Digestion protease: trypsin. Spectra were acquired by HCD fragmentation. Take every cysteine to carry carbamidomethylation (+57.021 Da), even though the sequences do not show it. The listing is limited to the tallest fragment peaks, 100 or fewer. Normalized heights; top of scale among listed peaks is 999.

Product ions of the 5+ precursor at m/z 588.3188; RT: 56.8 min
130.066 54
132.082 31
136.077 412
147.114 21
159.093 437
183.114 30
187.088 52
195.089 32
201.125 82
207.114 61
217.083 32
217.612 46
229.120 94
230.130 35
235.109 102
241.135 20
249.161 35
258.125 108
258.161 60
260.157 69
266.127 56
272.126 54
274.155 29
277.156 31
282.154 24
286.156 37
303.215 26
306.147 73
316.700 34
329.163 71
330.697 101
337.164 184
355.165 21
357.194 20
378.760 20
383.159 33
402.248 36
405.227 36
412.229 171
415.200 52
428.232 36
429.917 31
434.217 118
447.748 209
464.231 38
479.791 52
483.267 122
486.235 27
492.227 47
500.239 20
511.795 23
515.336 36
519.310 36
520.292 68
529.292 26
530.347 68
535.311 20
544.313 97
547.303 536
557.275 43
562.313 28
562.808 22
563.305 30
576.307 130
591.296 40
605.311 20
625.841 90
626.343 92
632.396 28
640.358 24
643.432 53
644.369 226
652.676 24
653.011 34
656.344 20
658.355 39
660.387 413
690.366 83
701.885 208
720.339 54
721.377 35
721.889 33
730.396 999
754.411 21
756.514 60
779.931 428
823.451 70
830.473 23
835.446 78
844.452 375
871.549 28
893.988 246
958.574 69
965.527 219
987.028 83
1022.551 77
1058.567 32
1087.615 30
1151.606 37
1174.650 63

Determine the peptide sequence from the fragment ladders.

Precursor m/z 588.3188 at 5+ works out to 2936.558 Da neutral mass.

y series, C-terminal residue first, counted from water plus a proton (19.018):
y1 147.114: +128.096 = K
y2 303.215: +156.101 = R
y4 530.347: +227.132 = possibly A + R, or L/I + N, or Q + V (order not shown)
y5 643.432: +113.085 = L/I
y6 756.514: +113.082 = L/I
y7 871.549: +115.035 = D
y8 958.574: +87.025 = S
y9 1087.615: +129.041 = E
y10 1174.650: +87.035 = S
Step from the final y ion to the whole peptide (MH+): 1762.91 = a gap, not read here

The b ladder begins at 1.007 (a proton) and is read from the N-terminus:
b2 195.089: +194.082 = possibly G + H (order not shown)
b3 266.127: +71.038 = A
b4 337.164: +71.037 = A
b5 434.217: +97.053 = P
b6 547.303: +113.086 = L/I
b7 660.387: +113.084 = L/I
b8 823.451: +163.064 = Y
b10 965.527: +142.076 = a gap consistent with A + A
b11 1151.606: +186.079 = W

Given the precursor mass, the b ion at 1151.606 and the y ion at 1174.650 break bonds that are 612.32 apart: a gap, not read here

Combined: <gap 194.082>AAPLLY<gap 142.076>W<gap 612.32>SESDLL<gap 227.132>RK. These steps give only the mass of each gap. L stands for leucine or isoleucine, which have the same mass.

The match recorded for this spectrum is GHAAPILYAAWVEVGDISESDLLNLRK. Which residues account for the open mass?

GH accounts for the 194.082 gap (calc. 194.080).
AA accounts for the 142.076 gap (calc. 142.074).
VEVGDI accounts for the 612.32 gap (calc. 612.312).
NL accounts for the 227.132 gap (calc. 227.127).
Whole peptide: calculated 2936.540 Da, measured 2936.558.

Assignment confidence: 99%
Annotated peaks:
immonium Y: 136.077
y1: 147.114
immonium W: 159.093
int. IS-H2O: 183.114
b2: 195.089
int. IS: 201.125
int. YA-CO: 207.114
int. SE: 217.083
b5++: 217.612
int. VE: 229.120
int. AW-CO: 230.130
int. YA: 235.109
int. LY-CO: 249.161
int. AW: 258.125
int. WV-CO: 258.161
b3: 266.127
int. VGD: 272.126
b6++: 274.155
int. LY: 277.156
int. WV: 286.156
y2: 303.215
int. YAA: 306.147
int. AAW: 329.163
b7++: 330.697
b4: 337.164
int. AWV: 357.194
y6++: 378.760
b8++: 412.229
int. WVE: 415.200
int. AAWV: 428.232
y11+++: 429.917
b5: 434.217
b9++: 447.748
y8++: 479.791
b10++: 483.267
int. AWVE: 486.235
int. YAAW: 492.227
a6: 519.310
y14+++: 520.292
b6-H2O: 529.292
y4: 530.347
y9-H2O++: 535.311
y9++: 544.313
b6: 547.303
y15+++: 563.305
b11++: 576.307
b12++: 625.841
b12++ isotope: 626.343
a7: 632.396
y5: 643.432
y11++: 644.369
y17+++: 658.355
b7: 660.387
b13++: 690.366
y12++: 701.885
y13-NH3++: 721.889
y13++: 730.396
y6: 756.514
y14++: 779.931
b8: 823.451
y15++: 844.452
y7: 871.549
y16++: 893.988
y8: 958.574
b10: 965.527
y17++: 987.028
y18++: 1022.551
y9: 1087.615
b11: 1151.606
y10: 1174.650